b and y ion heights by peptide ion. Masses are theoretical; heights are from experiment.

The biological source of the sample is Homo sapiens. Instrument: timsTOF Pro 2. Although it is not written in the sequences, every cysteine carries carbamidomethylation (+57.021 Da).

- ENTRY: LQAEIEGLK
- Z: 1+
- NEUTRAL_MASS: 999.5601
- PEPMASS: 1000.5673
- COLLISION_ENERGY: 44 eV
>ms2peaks
446.261 ... 49 [y4],
559.345 ... 66 [y5],
684.356 ... 52 [b6],
741.378 ... 100 [b7],
759.425 ... 41 [y7],
854.462 ... 40 [b8]

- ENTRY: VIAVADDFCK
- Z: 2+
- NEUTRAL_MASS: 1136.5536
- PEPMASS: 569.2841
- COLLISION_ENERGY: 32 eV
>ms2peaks
284.197 ... 38 [b3],
307.143 ... 45 [y2],
383.265 ... 37 [b4],
454.212 ... 26 [y3],
454.302 ... 26 [b5],
569.239 ... 55 [y4],
569.329 ... 24 [b6],
684.266 ... 100 [y5],
684.356 ... 21 [b7],
755.303 ... 67 [y6],
854.371 ... 33 [y7],
925.408 ... 81 [y8],
1038.492 ... 40 [y9]

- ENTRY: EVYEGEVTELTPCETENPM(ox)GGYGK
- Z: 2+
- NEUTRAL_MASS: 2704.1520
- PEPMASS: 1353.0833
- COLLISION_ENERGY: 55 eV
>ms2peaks
578.246 ... 22 [b5],
707.288 ... 86 [b6],
725.329 ... 21 [y7],
806.357 ... 22 [b7],
839.372 ... 98 [y8],
907.404 ... 91 [b8],
1036.447 ... 94 [b9],
1149.531 ... 100 [b10],
1250.579 ... 19 [b11],
1455.588 ... 61 [y13],
1556.636 ... 61 [y14]

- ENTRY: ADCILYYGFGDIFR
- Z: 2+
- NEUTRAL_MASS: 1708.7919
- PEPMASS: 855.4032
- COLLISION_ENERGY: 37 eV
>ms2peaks
187.071 ... 34 [b2],
322.187 ... 49 [y2],
347.102 ... 100 [b3],
435.271 ... 42 [y3],
460.186 ... 48 [b4],
550.298 ... 24 [y4],
573.270 ... 39 [b5],
607.320 ... 22 [y5],
736.333 ... 28 [b6],
754.388 ... 23 [y6],
811.410 ... 70 [y7],
899.397 ... 24 [b7],
956.418 ... 27 [b8],
974.473 ... 31 [y8],
1103.487 ... 32 [b9],
1137.536 ... 45 [y9],
1250.620 ... 44 [y10],
1275.535 ... 14 [b11],
1363.704 ... 12 [y11],
1388.619 ... 11 [b12]

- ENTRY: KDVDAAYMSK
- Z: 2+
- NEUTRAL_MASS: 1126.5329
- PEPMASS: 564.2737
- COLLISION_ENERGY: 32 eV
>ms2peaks
234.145 ... 36 [y2],
365.185 ... 34 [y3],
458.225 ... 27 [b4],
528.249 ... 28 [y4],
529.262 ... 38 [b5],
599.286 ... 52 [y5],
600.299 ... 21 [b6],
670.323 ... 100 [y6],
763.362 ... 84 [b7],
785.350 ... 68 [y7],
884.418 ... 56 [y8],
894.403 ... 48 [b8],
999.445 ... 37 [y9]

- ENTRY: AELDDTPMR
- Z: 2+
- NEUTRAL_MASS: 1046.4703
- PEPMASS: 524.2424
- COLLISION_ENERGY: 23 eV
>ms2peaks
201.087 ... 23 [b2],
314.171 ... 23 [b3],
403.212 ... 17 [y3],
429.198 ... 17 [b4],
504.260 ... 45 [y4],
544.225 ... 32 [b5],
619.287 ... 22 [y5],
645.273 ... 11 [b6],
734.314 ... 51 [y6],
847.398 ... 100 [y7],
976.440 ... 17 [y8]

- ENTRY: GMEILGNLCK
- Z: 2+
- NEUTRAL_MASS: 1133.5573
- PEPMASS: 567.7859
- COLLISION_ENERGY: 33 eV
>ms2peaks
307.143 ... 97 [y2],
420.228 ... 66 [y3],
431.196 ... 67 [b4],
534.270 ... 58 [y4],
544.280 ... 56 [b5],
591.292 ... 77 [y5],
704.376 ... 66 [y6],
817.460 ... 100 [y7]

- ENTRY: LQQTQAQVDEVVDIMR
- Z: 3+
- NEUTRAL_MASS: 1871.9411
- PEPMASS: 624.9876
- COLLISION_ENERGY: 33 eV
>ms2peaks
306.159 ... 35 [y2],
370.208 ... 80 [b3],
419.243 ... 26 [y3],
431.229 ... 39 [y7^2+],
471.256 ... 30 [b4],
534.270 ... 100 [y4],
599.315 ... 60 [b5],
633.339 ... 97 [y5],
670.352 ... 20 [b6],
732.407 ... 30 [y6],
798.410 ... 40 [b7],
861.450 ... 29 [y7],
976.477 ... 73 [y8],
1075.545 ... 22 [y9],
1203.604 ... 55 [y10]